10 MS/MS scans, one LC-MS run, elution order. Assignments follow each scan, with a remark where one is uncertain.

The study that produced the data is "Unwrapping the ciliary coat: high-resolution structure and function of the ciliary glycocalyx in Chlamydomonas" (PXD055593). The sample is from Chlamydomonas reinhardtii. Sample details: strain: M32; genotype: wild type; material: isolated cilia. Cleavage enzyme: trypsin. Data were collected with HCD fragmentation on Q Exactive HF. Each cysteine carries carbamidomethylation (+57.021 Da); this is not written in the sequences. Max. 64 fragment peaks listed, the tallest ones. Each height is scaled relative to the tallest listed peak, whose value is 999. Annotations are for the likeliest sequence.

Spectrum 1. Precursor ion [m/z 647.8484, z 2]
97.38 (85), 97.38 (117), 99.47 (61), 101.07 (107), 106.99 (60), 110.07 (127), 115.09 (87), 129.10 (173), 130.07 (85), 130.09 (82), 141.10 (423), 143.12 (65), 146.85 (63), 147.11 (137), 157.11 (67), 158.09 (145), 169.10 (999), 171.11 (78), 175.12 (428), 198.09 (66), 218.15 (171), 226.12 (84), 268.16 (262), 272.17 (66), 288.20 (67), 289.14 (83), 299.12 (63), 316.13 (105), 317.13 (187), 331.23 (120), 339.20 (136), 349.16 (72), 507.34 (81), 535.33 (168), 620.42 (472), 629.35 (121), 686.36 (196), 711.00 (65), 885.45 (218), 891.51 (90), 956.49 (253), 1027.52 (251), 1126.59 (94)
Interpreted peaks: {"175.12": "y1+", "629.35": "y7+", "686.36": "y8+", "885.45": "y11+", "956.49": "y12+", "1027.52": "y13+", "1126.59": "y14+", "169.10": "b2+", "268.16": "b3+", "339.20": "b4+", "157.11": "y1-H2O+", "158.09": "y1-NH3+", "141.10": "a2+", "143.12": "internal AV-CO", "171.11": "internal AV", "226.12": "internal GPA"}
Top hit: PAVAAGAAGTGPAGAR
P(correct): 0.90
Elemental formula: C54H91N19O18; Calculated mass: 1293.6789 Da; Cleavages seen: 7 of 15; Protein match: Central pair complex 1 (CPC1, Q6J4H1); Neutral mass: 1293.682 Da; Cleavage: one end was not made by the enzyme

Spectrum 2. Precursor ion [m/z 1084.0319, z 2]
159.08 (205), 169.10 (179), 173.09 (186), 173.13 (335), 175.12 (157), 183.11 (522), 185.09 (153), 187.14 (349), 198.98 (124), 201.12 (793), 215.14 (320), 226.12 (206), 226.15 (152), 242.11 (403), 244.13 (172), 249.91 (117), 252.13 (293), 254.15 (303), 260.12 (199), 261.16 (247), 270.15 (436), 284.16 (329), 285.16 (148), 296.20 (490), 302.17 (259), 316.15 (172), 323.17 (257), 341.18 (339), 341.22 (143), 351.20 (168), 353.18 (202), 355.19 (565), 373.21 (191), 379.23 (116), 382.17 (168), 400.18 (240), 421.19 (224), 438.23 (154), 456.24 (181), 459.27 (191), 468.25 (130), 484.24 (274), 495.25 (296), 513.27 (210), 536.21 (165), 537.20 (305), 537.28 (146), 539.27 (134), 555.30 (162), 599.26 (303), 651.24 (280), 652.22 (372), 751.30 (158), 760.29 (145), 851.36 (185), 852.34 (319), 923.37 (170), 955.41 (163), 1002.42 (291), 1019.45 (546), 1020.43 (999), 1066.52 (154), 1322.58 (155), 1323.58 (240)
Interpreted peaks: none made
Top hit: no peptide assigned
Neutral mass: 2166.049 Da

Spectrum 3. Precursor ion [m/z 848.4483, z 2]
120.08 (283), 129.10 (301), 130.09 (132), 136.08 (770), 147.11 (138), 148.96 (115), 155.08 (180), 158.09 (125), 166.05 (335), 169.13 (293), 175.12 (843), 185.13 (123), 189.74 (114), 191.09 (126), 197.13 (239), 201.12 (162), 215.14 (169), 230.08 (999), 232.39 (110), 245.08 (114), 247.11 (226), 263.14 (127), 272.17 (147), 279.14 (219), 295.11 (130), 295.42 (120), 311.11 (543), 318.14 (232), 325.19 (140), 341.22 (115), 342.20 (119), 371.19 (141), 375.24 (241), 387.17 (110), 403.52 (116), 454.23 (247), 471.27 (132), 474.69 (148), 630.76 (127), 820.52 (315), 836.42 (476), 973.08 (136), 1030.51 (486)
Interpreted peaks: {"175.12": "y1+", "836.42": "y8+", "1030.51": "y10+", "197.13": "b2+", "325.19": "b4+", "454.23": "b5+", "158.09": "y1-NH3+", "169.13": "a2+", "342.20": "internal ELV", "371.19": "internal GAEL", "136.08": "immonium Y"}
Top hit: PVGAELVGHPTTGAAYR
P(correct): 0.85
Next best: other (prob. 0.15)
Elemental formula: C75H118N22O23; Calculated mass: 1694.8740 Da; Cleavages seen: 6 of 16; Protein match: ABC transporter domain-containing protein (CHLRE_14g613950v5, A0A2K3CXF3); Neutral mass: 1694.882 Da; Cleavage: one end was not made by the enzyme

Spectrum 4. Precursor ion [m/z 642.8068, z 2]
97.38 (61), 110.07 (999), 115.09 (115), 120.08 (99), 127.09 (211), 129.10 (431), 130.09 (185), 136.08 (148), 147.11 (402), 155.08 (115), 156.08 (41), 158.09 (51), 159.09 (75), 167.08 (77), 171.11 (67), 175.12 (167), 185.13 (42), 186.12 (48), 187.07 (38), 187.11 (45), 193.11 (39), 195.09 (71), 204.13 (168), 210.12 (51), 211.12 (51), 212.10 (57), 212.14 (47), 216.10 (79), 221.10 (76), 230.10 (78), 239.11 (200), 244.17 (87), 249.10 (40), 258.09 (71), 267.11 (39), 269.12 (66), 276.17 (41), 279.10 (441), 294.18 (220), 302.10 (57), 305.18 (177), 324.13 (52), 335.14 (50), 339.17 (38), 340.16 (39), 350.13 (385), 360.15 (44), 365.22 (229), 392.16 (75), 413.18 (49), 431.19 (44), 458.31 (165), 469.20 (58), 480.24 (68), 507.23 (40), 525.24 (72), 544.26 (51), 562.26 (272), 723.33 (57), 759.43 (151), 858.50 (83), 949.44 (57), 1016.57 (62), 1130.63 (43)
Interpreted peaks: {"147.11": "y1+", "204.13": "y2+", "305.18": "y3+", "562.26": "y5+", "949.44": "y9+", "723.33": "b7+", "129.10": "y1-H2O+", "130.09": "y1-NH3+", "186.12": "y2-H2O+", "187.11": "y2-NH3+", "171.11": "a2+", "340.16": "internal THT", "110.07": "immonium H"}
Top hit: PTHTTANPCTGK
P(correct): 0.75
Next best: other (prob. 0.25)
Neutral mass: 1283.599 Da

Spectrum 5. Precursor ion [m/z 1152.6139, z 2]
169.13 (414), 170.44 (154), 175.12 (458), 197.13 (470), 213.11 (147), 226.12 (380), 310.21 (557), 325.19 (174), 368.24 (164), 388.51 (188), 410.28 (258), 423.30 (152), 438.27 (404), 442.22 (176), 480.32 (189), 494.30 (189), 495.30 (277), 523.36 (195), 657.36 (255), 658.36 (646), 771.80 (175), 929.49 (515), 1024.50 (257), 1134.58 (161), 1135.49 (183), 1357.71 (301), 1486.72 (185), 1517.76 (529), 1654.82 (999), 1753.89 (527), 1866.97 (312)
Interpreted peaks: {"175.12": "y1+", "929.49": "y8+", "1517.76": "y13+", "1654.82": "y14+", "1753.89": "y15+", "1866.97": "y16+", "226.12": "b3+", "325.19": "b4+", "438.27": "b5+", "410.28": "a5+", "169.13": "internal PV-CO", "197.13": "internal PV", "310.21": "internal PVL"}
Top hit: GAPVLLVHCATQKPLCLEAAR
P(correct): 0.90
Elemental formula: C100H170N30O28S2; Calculated mass: 2303.2242 Da; Cleavages seen: 8 of 20; Protein match: Uncharacterized protein (CHLRE_13g564400v5, A8HRH3); Neutral mass: 2303.213 Da; Cleavage: one end was not made by the enzyme

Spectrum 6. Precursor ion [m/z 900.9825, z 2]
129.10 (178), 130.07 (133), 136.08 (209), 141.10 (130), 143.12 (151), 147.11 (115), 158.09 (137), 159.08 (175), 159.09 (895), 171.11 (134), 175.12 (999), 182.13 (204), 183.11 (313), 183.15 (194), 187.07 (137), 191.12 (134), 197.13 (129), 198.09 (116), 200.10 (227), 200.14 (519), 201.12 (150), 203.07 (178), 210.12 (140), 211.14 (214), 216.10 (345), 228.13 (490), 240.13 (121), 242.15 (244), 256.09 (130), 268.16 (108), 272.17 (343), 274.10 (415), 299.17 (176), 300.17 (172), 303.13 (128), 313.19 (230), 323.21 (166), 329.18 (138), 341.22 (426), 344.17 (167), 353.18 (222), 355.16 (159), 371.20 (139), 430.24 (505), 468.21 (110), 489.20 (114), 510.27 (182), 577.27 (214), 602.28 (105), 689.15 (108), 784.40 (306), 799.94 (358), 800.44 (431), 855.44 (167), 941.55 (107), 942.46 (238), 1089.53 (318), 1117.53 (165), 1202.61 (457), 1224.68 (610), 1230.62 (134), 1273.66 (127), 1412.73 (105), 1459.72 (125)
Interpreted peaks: {"175.12": "y1+", "272.17": "y2+", "430.24": "y4+", "784.40": "y8+", "855.44": "y9+", "942.46": "y10+", "1089.53": "y11+", "1202.61": "y12+", "1273.66": "y13+", "1459.72": "y14+", "228.13": "b2+", "341.22": "b3+", "158.09": "y1-NH3+", "210.12": "b2-H2O+", "323.21": "b3-H2O+", "510.27": "b4-NH3+", "200.14": "a2+", "159.08": "internal SA", "187.07": "internal AD", "240.13": "internal APA", "256.09": "internal DGT-H2O", "274.10": "internal DGT", "300.17": "internal LW", "355.16": "internal PAAD", "159.09": "immonium W"}
Top hit: QVLWALFSAPAADGTPR isolated at M+1
P(correct): 0.99
Elemental formula: C83H126N22O23; Calculated mass: 1798.9366 Da; Cleavages seen: 11 of 16; Protein match: Central pair complex 1 (CPC1, Q6J4H1); Neutral mass: 1799.950 Da (M+1 peak)

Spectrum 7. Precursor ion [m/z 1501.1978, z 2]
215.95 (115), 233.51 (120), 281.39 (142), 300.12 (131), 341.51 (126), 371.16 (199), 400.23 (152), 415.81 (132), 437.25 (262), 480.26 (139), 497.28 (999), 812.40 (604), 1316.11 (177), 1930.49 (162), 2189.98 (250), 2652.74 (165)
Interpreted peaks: {"400.23": "y4+", "497.28": "y5+", "812.40": "y7+", "1316.11": "y23++", "371.16": "b4+", "2189.98": "b20+", "480.26": "y5-NH3+", "300.12": "internal PSD"}
Top hit: APSDLFSLNDETGELERAEDWEPPAGR
P(correct): 0.60
Next best: other (prob. 0.40)
Neutral mass: 3000.381 Da

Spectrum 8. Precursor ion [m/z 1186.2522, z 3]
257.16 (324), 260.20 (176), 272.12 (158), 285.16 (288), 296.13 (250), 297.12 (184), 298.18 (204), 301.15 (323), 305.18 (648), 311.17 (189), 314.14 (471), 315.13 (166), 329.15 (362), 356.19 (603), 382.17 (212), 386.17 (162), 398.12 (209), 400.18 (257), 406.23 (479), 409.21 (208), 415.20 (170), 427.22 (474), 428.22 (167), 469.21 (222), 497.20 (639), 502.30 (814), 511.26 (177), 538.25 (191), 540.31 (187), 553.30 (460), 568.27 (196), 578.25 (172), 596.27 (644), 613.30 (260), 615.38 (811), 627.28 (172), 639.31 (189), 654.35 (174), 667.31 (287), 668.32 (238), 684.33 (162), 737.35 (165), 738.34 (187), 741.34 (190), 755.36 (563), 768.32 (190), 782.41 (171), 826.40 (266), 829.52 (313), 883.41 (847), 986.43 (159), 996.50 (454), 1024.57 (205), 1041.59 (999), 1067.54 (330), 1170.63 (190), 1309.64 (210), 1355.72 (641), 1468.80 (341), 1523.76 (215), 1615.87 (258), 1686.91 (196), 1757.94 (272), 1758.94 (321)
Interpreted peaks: {"305.18": "y3+", "406.23": "y4+", "553.30": "y5+", "668.32": "y6+", "755.36": "y7+", "826.40": "y8+", "883.41": "y9+", "996.50": "y10+", "1067.54": "y11+", "1309.64": "y13+", "1523.76": "y15+", "301.15": "b3+", "415.20": "b4+", "737.35": "y7-H2O+", "627.28": "b7-NH3+", "986.43": "b10-H2O+", "356.19": "internal LNQ"}
Top hit: TQANTGACSISSDANGAVLTLTLNQALGASDFTTGK isolated at M+1
P(correct): 0.75
Next best: TQANTGACSISSDAN[+0.9840]GAVLTLTLNQALGASDFTTGK (prob. 0.15)
The 1 Da shift has two readings: isotope or deamidation.
Neutral mass: 3555.735 Da (M+1 peak)

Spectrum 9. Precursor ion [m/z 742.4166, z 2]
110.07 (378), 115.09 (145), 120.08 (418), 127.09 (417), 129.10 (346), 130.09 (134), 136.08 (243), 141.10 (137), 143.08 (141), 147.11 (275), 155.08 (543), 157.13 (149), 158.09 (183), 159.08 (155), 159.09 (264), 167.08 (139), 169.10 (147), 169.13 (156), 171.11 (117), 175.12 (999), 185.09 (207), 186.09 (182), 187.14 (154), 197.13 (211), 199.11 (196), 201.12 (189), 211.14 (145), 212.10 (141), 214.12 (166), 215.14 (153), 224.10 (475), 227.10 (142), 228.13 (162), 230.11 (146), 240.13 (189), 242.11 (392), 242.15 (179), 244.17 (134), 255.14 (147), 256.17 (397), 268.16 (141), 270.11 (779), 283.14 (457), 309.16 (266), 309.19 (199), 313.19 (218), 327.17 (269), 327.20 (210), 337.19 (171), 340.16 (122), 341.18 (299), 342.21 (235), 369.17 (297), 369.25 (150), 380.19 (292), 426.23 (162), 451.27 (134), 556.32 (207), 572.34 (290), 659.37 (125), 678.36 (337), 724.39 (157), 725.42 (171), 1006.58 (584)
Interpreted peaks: {"147.11": "y1+", "572.34": "y5+", "659.37": "y6+", "155.08": "b2+", "242.11": "b3+", "129.10": "y1-H2O+", "130.09": "y1-NH3+", "224.10": "b3-H2O+", "337.19": "b4-H2O+", "127.09": "a2+", "214.12": "a3+"}
Top hit: GPSIVSAAAASPTQVK
P(correct): 0.60
Next best: other (prob. 0.40)
Neutral mass: 1482.819 Da

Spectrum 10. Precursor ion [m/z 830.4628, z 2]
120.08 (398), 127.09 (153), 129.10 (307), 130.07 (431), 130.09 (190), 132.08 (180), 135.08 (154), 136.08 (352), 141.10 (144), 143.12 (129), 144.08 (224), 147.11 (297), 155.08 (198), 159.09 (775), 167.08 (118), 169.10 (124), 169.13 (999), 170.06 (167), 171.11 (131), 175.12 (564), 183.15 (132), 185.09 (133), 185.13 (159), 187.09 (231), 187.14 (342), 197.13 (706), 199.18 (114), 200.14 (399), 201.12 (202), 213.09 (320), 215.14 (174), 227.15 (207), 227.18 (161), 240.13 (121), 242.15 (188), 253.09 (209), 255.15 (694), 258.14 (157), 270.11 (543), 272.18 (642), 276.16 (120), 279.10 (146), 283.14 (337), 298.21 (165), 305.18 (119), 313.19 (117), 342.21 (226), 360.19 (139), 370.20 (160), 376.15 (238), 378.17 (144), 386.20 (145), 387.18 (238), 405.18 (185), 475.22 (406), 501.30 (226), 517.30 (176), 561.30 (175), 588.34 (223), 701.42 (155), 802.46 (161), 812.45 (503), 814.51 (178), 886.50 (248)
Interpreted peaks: {"147.11": "y1+", "276.16": "y2+", "517.30": "y4+", "588.34": "y5+", "701.42": "y6+", "814.51": "y7+", "129.10": "y1-H2O+", "130.09": "y1-NH3+", "258.14": "y2-H2O+", "386.20": "y3-H2O+", "387.18": "y3-NH3+", "272.18": "a2+", "270.11": "internal GPD", "298.21": "internal LLA", "313.19": "internal ALQ", "376.15": "internal PDY", "136.08": "immonium Y", "159.09": "immonium W"}
Top hit: WLGPDYILLALQEK isolated at M+1
P(correct): 0.90
Elemental formula: C80H123N17O21; Calculated mass: 1657.9079 Da; Cleavages seen: 6 of 13; Protein match: Ion transport domain-containing protein (CHLRE_09g390578v5, A0A2K3DE40); Neutral mass: 1658.911 Da (M+1 peak)